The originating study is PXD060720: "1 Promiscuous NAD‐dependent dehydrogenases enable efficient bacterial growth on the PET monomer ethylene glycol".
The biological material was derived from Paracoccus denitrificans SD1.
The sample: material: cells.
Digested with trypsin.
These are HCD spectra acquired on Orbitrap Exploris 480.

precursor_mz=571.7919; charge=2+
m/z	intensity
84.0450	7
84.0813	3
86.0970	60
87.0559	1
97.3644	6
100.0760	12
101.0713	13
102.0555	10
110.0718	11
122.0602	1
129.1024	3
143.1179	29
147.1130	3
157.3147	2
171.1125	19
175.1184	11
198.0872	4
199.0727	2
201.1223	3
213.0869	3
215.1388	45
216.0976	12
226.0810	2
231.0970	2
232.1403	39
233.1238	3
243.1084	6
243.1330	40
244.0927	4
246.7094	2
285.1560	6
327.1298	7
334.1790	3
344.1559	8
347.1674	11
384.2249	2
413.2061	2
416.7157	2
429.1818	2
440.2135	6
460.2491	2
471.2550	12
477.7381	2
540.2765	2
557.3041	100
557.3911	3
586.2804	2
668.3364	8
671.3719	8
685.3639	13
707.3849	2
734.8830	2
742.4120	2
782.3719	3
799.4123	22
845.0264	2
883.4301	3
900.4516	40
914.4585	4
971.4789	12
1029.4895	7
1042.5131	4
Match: LETNQPIDGR
Confidence in the match: confident
Chemical formula: C47H79N15O18
Matched intensity: 73%
Backbone bonds with an ion: 9 of 9
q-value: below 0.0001
Source protein: Ribosome maturation factor RimP (rimP, A1B584)
Residues: 108-117
Identified fragments:
y5	557.30
imm L/I	86.10
a2	215.14
y8	900.45
b2	243.13
y2	232.14
y7	799.41
y6	685.36
imm Q	101.07
internal TN	216.10
y3	347.17
y1	175.12
imm E	102.06
internal TNQ	344.16
y6-17	668.34
imm E-18	84.05
y9	1029.49
b4-18	440.21
internal NQ	243.11
internal TN-18	198.09
y6-18^2	334.18
y7-17	782.37
y8-17	883.43
internal ET-18	213.09
y4	460.25
y5-17	540.28
internal ET	231.10
b5	586.28
imm N	87.06